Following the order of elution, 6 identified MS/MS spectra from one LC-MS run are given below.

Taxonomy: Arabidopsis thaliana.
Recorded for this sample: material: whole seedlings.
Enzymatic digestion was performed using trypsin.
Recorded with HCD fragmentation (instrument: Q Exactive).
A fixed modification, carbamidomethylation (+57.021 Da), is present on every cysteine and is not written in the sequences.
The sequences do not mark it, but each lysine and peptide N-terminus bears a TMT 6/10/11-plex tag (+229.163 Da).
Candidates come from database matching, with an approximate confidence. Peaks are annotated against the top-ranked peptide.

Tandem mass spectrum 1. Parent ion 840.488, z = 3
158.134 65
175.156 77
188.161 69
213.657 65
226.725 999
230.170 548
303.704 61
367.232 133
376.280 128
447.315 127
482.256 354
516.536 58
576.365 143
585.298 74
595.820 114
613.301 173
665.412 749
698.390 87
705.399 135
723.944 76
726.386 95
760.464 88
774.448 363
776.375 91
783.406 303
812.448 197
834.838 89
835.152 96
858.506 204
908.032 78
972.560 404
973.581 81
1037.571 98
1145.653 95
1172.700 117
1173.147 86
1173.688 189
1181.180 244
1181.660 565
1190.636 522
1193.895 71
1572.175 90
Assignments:
mz,ion
376.28,y(1)+
447.32,y(2)+
576.37,y(3)+
705.40,y(4)+
972.56,y(7)+
665.41,y(8)++
1190.64,b(6)+
595.82,b(6)++
774.45,b(7)++
858.51,b(9)++
908.03,b(10)++
230.17,cleaved tag
Assignment: KEETEDKPAVEEAK 99%
PTMs: only the fixed ones; Share of listed intensity explained: 42%; Bonds covered: 7 of 13; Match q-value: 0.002; Measured neutral mass: 2518.442 Da

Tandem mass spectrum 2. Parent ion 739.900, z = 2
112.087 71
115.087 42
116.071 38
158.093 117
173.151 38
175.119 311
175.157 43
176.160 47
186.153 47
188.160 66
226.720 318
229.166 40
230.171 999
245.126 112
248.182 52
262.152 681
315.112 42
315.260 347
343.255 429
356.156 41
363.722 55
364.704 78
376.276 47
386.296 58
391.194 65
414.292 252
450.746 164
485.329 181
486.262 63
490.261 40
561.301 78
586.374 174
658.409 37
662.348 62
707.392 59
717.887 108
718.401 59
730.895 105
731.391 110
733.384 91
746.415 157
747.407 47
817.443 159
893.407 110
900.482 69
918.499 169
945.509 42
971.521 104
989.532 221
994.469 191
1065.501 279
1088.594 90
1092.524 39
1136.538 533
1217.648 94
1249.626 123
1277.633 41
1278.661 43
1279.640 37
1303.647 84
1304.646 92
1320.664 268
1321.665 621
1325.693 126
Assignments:
mz,ion
175.12,y(1)+
262.15,y(2)+
391.19,y(3)+
490.26,y(4)+
561.30,y(5)+
662.35,y(6)+
733.38,y(7)+
893.41,y(8)+
994.47,y(9)+
1065.50,y(10)+
1136.54,y(11)+
343.26,b(1)+
414.29,b(2)+
485.33,b(3)+
586.37,b(4)+
746.42,b(5)+
817.44,b(6)+
918.50,b(7)+
989.53,b(8)+
1088.59,b(9)+
1217.65,b(10)+
158.09,y(1)-NH3+
245.13,y(2)-NH3+
900.48,b(7)-H2O+
971.52,b(8)-H2O+
315.26,a(1)+
386.30,a(2)+
730.90,precursor-H2O++
731.39,precursor-NH3++
112.09,imm(R-NH3)
230.17,cleaved tag
747.41,b(5)+ M+1
Assignment: LAATCATAVESR 99%
PTMs: only the fixed ones; Share of listed intensity explained: 68%; Bonds covered: 11 of 11; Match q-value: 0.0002; Organism: Arabidopsis thaliana; Measured neutral mass: 1477.785 Da

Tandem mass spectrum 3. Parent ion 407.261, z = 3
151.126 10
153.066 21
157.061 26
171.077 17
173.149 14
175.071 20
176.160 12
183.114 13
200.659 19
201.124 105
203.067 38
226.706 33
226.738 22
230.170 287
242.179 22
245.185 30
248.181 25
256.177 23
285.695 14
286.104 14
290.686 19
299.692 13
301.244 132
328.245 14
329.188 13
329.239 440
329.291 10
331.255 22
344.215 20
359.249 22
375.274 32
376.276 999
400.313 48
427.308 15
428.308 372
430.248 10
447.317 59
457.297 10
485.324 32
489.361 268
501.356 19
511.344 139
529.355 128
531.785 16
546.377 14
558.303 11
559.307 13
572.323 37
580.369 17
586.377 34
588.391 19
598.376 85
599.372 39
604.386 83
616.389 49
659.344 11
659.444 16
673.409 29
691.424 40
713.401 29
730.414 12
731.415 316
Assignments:
mz,ion
376.28,y(1)+
489.36,y(2)+
245.19,y(2)++
604.39,y(3)+
691.42,y(4)+
329.24,b(1)+
428.31,b(2)+
529.36,b(3)+
616.39,b(4)+
731.42,b(5)+
359.25,y(1)-NH3+
586.38,y(3)-H2O+
673.41,y(4)-H2O+
511.34,b(3)-H2O+
598.38,b(4)-H2O+
713.40,b(5)-H2O+
301.24,a(1)+
400.31,a(2)+
501.36,a(3)+
588.39,a(4)+
175.07,SD-CO internal
183.11,VT-H2O internal
201.12,VT internal
203.07,SD internal
230.17,cleaved tag
599.37,b(4)-H2O+ M+1
Assignment: VVTSDLK 90%
PTMs: only the fixed ones; Share of listed intensity explained: 85%; Bonds covered: 6 of 6; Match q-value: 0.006; Measured neutral mass: 1218.761 Da

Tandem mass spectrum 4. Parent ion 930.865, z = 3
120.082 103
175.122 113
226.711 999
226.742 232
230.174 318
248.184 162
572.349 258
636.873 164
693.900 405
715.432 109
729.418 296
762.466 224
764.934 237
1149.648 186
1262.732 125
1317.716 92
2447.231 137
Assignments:
mz,ion
175.12,y(1)+
762.47,y(6)+
1149.65,y(10)+
1262.73,y(11)+
572.35,b(6)++
636.87,b(7)++
693.90,b(8)++
729.42,b(9)++
764.93,b(10)++
230.17,cleaved tag
Assignment: KLAEQDENAAISSNVPYTIIR 90%
PTMs: only the fixed ones; Share of listed intensity explained: 56%; Bonds covered: 8 of 20; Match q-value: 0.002; Measured neutral mass: 2789.573 Da

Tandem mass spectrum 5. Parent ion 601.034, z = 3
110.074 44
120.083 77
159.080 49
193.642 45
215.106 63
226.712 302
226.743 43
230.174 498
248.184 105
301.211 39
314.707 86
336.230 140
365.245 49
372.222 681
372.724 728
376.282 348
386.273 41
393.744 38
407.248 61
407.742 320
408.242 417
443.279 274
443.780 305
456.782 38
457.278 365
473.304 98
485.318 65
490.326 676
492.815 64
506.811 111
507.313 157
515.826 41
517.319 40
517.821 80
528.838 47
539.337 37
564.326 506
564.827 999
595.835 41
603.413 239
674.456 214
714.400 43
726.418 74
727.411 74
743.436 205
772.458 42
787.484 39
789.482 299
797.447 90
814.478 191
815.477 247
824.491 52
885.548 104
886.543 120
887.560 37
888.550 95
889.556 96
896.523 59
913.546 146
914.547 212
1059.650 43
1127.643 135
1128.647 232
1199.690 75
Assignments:
mz,ion
376.28,y(1)+
490.33,y(2)+
603.41,y(3)+
674.46,y(4)+
789.48,y(5)+
888.55,y(6)+
193.64,b(1)++
314.71,b(3)++
743.44,b(4)+
372.22,b(4)++
814.48,b(5)+
407.74,b(5)++
913.55,b(6)+
457.28,b(6)++
506.81,b(7)++
1127.64,b(8)+
564.33,b(8)++
473.30,y(2)-NH3+
772.46,y(5)-NH3+
797.45,b(5)-NH3+
896.52,b(6)-NH3+
885.55,a(6)+
215.11,VD internal
230.17,cleaved tag
889.56,y(6)+ M+1
Assignment: RIEDAVVDALNK 99%
PTMs: only the fixed ones; Share of listed intensity explained: 51%; Bonds covered: 10 of 11; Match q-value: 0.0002; Measured neutral mass: 1800.080 Da

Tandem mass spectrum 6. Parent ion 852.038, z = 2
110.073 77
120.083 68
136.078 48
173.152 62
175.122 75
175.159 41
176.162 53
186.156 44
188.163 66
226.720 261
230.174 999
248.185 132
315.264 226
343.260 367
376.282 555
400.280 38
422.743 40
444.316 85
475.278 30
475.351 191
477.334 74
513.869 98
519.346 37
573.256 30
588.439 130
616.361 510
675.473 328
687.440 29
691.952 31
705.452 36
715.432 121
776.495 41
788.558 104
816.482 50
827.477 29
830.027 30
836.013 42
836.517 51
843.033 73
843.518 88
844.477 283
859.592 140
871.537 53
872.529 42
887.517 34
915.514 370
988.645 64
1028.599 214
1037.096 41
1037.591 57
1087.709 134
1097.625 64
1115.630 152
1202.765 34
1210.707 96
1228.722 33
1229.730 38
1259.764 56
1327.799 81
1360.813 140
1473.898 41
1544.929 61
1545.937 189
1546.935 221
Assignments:
mz,ion
376.28,y(1)+
475.35,y(2)+
588.44,y(3)+
675.47,y(4)+
788.56,y(5)+
859.59,y(6)+
988.65,y(7)+
1087.71,y(8)+
1259.76,y(10)+
1360.81,y(11)+
343.26,b(1)+
444.32,b(2)+
616.36,b(4)+
715.43,b(5)+
844.48,b(6)+
915.51,b(7)+
1028.60,b(8)+
1115.63,b(9)+
1228.72,b(10)+
1327.80,b(11)+
1097.63,b(9)-H2O+
1210.71,b(10)-H2O+
315.26,a(1)+
687.44,a(5)+
816.48,a(6)+
887.52,a(7)+
843.03,precursor-H2O++
843.52,precursor-NH3++
230.17,cleaved tag
1229.73,b(10)+ M+1
Assignment: ITGDVEAISLVK 99%
PTMs: only the fixed ones; Share of listed intensity explained: 72%; Bonds covered: 10 of 11; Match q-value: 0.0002; Measured neutral mass: 1702.061 Da